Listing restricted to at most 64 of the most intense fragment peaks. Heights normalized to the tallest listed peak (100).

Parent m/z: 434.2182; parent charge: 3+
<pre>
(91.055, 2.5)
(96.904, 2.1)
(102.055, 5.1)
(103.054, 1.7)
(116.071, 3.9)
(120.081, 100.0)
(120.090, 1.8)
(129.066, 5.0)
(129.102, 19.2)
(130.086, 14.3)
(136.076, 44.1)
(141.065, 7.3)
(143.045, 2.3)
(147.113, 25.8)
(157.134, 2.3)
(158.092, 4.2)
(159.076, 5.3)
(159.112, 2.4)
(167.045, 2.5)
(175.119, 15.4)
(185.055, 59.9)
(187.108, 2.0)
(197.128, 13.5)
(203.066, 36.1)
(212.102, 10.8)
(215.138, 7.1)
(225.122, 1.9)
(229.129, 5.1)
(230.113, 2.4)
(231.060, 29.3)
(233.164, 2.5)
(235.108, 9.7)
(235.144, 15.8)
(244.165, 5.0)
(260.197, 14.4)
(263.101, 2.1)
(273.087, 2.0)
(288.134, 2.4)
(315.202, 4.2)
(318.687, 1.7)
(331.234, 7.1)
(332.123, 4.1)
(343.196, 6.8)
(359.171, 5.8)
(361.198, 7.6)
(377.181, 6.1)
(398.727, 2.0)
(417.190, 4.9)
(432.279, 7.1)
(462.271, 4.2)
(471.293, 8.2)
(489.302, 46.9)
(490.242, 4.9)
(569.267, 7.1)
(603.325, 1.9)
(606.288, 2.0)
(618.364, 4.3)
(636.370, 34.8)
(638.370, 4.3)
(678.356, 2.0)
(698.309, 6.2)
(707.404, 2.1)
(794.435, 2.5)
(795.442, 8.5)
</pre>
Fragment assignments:
| m/z | ion |
|---|---|
| 102.055 | immonium E |
| 158.092 | y1-NH3 |
| 175.119 | y1 |
| 361.198 | y2 |
| 490.242 | y3 |
| 569.267 | b5 |
| 603.325 | y4 |
| 698.309 | b6 |
Best candidate: REPADELEWR - fairly high, 90%
PTMs: none
Calculated mass: 1299.6208 Da
Mass error: +9.2 ppm
Share of listed intensity explained: 8%
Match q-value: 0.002
Measured neutral mass: 1299.633 Da

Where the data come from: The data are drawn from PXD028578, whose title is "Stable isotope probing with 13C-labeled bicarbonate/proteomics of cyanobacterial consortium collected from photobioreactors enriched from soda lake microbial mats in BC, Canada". Conditions of this sample: organism: cyanobacterial consortium (Candidatus Phormidium alkaliphilum with heterotrophic bacteria); material: cell pellet; treatment: 13C-bicarbonate (2% 13C); setting: stirred photobioreactor, 16:8 h light:dark. Enzymatic digestion was performed using trypsin. Acquired on Q Exactive with HCD.